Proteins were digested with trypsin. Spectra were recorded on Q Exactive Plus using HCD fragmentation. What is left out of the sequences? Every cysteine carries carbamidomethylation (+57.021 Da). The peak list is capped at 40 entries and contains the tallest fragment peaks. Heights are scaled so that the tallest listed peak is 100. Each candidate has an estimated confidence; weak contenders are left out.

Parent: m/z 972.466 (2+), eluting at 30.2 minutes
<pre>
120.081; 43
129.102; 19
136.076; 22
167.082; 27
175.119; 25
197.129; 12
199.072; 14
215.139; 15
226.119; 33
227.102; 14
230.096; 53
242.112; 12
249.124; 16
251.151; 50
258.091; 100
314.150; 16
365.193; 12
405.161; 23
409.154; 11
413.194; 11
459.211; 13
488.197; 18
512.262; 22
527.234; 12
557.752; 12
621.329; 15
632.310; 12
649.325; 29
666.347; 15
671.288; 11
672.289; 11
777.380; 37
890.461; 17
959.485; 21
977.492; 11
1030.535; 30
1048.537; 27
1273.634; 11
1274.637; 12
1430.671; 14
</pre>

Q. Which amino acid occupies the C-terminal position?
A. Phenylalanine [F].

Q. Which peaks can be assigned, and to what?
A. imm(F) (120.08), y2-H2O (249.12), b2 (251.15), b3 (365.19), int. PCF (405.16), int. CFT (409.15), int. FHQ (413.19), b4 (512.26), int. NFHQ (527.23), a5 (621.33), b5 (649.33), y5 (671.29), b6 (777.38), b7 (890.46), b8-H2O (959.49), b8 (977.49), b9-H2O (1030.54), b9 (1048.54), b11 (1273.63), b11 iso1 (1274.64)

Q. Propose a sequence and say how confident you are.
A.
1) LHNFHQLSAPQPCFTF | 99%